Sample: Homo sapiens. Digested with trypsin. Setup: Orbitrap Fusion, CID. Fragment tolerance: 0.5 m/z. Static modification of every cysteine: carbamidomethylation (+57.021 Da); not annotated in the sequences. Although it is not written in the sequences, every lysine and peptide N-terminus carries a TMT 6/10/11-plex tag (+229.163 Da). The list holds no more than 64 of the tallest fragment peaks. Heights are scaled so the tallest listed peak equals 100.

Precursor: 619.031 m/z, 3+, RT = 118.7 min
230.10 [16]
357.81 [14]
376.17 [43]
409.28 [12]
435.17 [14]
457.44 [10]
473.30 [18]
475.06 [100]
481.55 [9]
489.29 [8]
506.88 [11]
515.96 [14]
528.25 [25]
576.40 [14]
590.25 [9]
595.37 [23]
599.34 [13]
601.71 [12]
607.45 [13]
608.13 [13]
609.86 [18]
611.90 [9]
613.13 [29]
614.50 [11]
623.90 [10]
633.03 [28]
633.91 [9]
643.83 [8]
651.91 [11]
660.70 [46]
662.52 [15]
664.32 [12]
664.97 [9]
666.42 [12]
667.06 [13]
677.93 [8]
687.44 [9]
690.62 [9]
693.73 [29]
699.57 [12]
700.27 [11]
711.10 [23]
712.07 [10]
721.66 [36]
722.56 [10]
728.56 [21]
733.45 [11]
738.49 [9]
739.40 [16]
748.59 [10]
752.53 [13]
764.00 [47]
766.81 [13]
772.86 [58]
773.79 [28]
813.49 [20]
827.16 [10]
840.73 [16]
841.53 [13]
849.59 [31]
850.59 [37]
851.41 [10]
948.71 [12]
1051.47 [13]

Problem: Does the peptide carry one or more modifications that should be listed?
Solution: No.

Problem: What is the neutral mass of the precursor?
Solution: It is 1854.071 Da, since (m/z − 1.00728) × 3 gives that value.

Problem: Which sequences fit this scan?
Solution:
1. VAGAPGGLGELLRPYR (almost certain, 99%)

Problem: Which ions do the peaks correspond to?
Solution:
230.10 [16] [?]
357.81 [14] [?]
376.17 [43] [?]
409.28 [12] [?]
435.17 [14] [y3]
457.44 [10] [b3]
473.30 [18] [?]
475.06 [100] [?]
481.55 [9] [?]
489.29 [8] [?]
506.88 [11] [?]
515.96 [14] [?]
528.25 [25] [b4]
576.40 [14] [b11^2]
590.25 [9] [?]
595.37 [23] [?]
599.34 [13] [?]
601.71 [12] [?]
607.45 [13] [?]
608.13 [13] [?]
609.86 [18] [?]
611.90 [9] [?]
613.13 [29] [precursor-H2O^3]
614.50 [11] [?]
623.90 [10] [?]
633.03 [28] [b12^2]
633.91 [9] [?]
643.83 [8] [?]
651.91 [11] [?]
660.70 [46] [?]
662.52 [15] [?]
664.32 [12] [y12^2 or b6-H2O]
664.97 [9] [?]
666.42 [12] [?]
667.06 [13] [?]
677.93 [8] [?]
687.44 [9] [?]
690.62 [9] [?]
693.73 [29] [?]
699.57 [12] [?]
700.27 [11] [?]
711.10 [23] [b13^2]
712.07 [10] [?]
721.66 [36] [?]
722.56 [10] [?]
728.56 [21] [y14^2]
733.45 [11] [?]
738.49 [9] [?]
739.40 [16] [b7]
748.59 [10] [?]
752.53 [13] [?]
764.00 [47] [y15^2]
766.81 [13] [?]
772.86 [58] [?]
773.79 [28] [?]
813.49 [20] [?]
827.16 [10] [?]
840.73 [16] [?]
841.53 [13] [?]
849.59 [31] [?]
850.59 [37] [?]
851.41 [10] [?]
948.71 [12] [?]
1051.47 [13] [?]

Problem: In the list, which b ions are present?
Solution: b3, b4, b7, b11, b12 and b13.

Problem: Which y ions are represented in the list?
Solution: y3, y14 and y15.

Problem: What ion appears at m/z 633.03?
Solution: m/z 633.03 is due to b12^2, that is, the first 12 residues (VAGAPGGLGELL), charge 2+.